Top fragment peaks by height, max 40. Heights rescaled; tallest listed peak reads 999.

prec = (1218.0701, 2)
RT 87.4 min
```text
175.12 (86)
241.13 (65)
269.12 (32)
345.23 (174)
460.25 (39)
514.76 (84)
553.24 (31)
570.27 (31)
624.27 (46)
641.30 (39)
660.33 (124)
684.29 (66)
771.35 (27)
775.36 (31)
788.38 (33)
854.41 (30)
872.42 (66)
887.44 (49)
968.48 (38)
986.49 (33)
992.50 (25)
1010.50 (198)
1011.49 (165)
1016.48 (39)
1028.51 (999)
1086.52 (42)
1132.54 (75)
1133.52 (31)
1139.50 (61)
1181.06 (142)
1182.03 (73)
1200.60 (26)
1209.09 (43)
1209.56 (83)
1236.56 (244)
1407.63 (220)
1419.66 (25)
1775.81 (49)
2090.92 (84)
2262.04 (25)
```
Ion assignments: 175.12 -> y1+, 345.23 -> y3+, 460.25 -> y4+, 660.33 -> y6+, 775.36 -> y7+, 1028.51 -> y9+, 1419.66 -> y12+, 1132.54 -> y20++, 269.12 -> b2+, 570.27 -> b5+, 641.30 -> b6+, 788.38 -> b7+, 887.44 -> b8+, 1016.48 -> b9+, 1407.63 -> b12+, 1775.81 -> b15+, 2090.92 -> b18+, 1010.50 -> y9-H2O+, 1011.49 -> y9-NH3+, 553.24 -> b5-NH3+, 624.27 -> b6-NH3+, 771.35 -> b7-NH3+, 241.13 -> a2+, 1209.56 -> precursor-NH3++, 684.29 -> internal PRDAED
Candidate sequences:
  (cam)-NPPGFAFVEFEDPRDAEDAVR - possible, 45%
Measured neutral mass: 2434.126 Da

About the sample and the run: Source organism: Homo sapiens. Sample details: material: cells; extract: anti-Flag immunoprecipitation. The peptides result from digestion with trypsin. Recorded with HCD fragmentation (instrument: Q Exactive HF).